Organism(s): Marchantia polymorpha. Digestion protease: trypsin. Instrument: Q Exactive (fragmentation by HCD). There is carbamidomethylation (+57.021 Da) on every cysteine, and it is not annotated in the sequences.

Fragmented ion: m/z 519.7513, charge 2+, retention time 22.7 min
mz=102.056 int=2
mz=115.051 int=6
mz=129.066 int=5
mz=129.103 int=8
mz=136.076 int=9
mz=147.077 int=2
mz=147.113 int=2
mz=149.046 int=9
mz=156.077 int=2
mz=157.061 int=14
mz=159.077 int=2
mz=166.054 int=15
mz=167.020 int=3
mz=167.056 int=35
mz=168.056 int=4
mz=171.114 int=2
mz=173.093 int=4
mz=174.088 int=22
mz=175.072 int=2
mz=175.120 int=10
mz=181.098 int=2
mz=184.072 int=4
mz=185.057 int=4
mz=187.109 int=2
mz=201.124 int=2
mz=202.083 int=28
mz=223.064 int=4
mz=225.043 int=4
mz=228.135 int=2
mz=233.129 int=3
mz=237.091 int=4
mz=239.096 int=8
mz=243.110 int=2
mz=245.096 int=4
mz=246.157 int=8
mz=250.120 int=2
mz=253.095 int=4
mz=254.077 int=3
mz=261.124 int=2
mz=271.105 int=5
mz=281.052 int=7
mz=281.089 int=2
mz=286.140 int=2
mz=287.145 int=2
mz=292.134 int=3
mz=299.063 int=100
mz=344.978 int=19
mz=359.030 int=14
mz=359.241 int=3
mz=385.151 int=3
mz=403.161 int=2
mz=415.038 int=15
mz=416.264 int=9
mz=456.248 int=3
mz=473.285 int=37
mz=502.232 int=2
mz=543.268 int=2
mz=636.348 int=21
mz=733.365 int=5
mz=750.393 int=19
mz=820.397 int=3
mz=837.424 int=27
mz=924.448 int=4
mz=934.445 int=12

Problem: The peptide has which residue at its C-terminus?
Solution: Arginine [R].

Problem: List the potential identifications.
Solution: NSSNYGGIAR (confidence 0.99)

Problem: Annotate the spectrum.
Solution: internal-GG = 115.051, imm(Y) = 136.076, internal-SS-CO = 147.077, internal-SS-H2O = 157.061, internal-GI = 171.114, a(2) = 174.088, internal-SS = 175.072, y(1) = 175.120, b(2)-H2O = 184.072, b(2)-NH3 = 185.057, b(2) = 202.083, internal-GGI = 228.135, y(2) = 246.157, a(3) = 261.124, b(3)-H2O = 271.105, y(3) = 359.241, b(4)-H2O = 385.151, b(4) = 403.161, y(4) = 416.264, y(5) = 473.285, y(6) = 636.348, y(7)-NH3 = 733.365, y(7) = 750.393, y(8)-NH3 = 820.397, y(8) = 837.424

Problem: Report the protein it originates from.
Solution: Small ribosomal subunit protein uS3c (rps3, P06356), residues 52 to 61.

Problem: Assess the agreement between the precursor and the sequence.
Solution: The error is -0.9 ppm relative to the theoretical m/z of 519.7518.